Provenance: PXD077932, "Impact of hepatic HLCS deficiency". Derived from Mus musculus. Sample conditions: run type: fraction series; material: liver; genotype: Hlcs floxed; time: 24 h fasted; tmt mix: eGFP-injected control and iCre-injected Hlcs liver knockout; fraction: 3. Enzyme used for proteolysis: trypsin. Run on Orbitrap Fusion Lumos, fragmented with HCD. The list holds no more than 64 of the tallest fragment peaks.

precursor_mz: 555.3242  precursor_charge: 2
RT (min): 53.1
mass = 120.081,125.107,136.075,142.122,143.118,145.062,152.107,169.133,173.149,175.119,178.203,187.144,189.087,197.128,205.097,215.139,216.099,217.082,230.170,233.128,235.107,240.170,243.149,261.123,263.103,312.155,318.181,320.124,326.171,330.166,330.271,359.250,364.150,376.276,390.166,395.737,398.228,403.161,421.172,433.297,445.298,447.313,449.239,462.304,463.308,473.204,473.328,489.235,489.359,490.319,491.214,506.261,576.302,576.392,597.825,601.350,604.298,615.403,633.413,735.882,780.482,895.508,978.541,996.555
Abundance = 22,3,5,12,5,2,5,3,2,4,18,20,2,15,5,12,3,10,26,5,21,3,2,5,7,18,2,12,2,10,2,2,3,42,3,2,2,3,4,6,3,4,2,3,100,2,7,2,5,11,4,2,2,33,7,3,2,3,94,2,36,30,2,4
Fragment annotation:
y2 463.308
y4 633.413
y1 376.276
y5 780.482
y3 576.392
y6 895.508
intact tag 230.170
immonium F 120.081
int(DF-CO) 235.107
a2 187.144
b3-H2O 312.155
b2-H2O 197.128
int(DFG) 320.124
b2 215.139
int(TD) 217.082
b3 330.166
int(DF) 263.103
int(FG) 205.097
y7 996.555
int(TDFG) 421.172
y4-H2O 615.403
y2-H2O 445.298
int(TDF) 364.150
int(TD-CO) 189.087
y7-H2O 978.541
int(FGL) 318.181
y1-NH3 359.250
Interpretation: LTDFGLSK[TMT6plex] (0.35) or ITDFGLSK[TMT6plex] (0.30) or LTDFGISK[TMT6plex] (0.30)
I/L variants: identical fragment masses.